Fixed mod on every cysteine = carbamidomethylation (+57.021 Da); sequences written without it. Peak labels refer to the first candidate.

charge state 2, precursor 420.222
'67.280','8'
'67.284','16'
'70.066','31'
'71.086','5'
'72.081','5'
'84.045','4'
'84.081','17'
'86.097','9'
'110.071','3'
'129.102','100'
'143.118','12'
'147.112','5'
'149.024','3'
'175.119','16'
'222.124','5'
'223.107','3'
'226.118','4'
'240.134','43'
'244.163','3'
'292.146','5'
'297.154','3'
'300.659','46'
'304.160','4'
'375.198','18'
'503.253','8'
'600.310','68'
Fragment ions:
y5 600.310
y5²⁺ 300.659
b2 240.134
Imm-P 70.066
y3 375.198
Imm-K-NH3 84.081
y1 175.119
y4 503.253
y5-NH3²⁺ 292.146
b2-H2O 222.124
int(PQ) 226.118
y2 304.160
a1 84.045
b2-NH3 223.107
int(PQA) 297.154
Assignment: (-17.03)-QKPQAER
How sure: confident
Chemical formula: C35H58N12O12 | Calculated monoisotopic mass: 838.4297 Da | Bond coverage: 5 of 6 | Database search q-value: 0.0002 | Source protein: Elongation factor 1-gamma (EEF1G, P26641) | Location: 242-248 | Taxon: Homo sapiens | Neutral mass: 838.429 Da | Residues whose order the peaks leave open: Q1-K2

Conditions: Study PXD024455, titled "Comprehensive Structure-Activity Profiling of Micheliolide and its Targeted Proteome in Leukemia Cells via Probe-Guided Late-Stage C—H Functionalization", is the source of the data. Sample origin: Homo sapiens. Recorded for this sample: strain: M9-ENL1; material: cell lysate; extract: neutravidin pull-down with biotinylated micheliolide probe. The sample was digested using trypsin. Instrument used: Q Exactive Plus. Fragmentation used: HCD.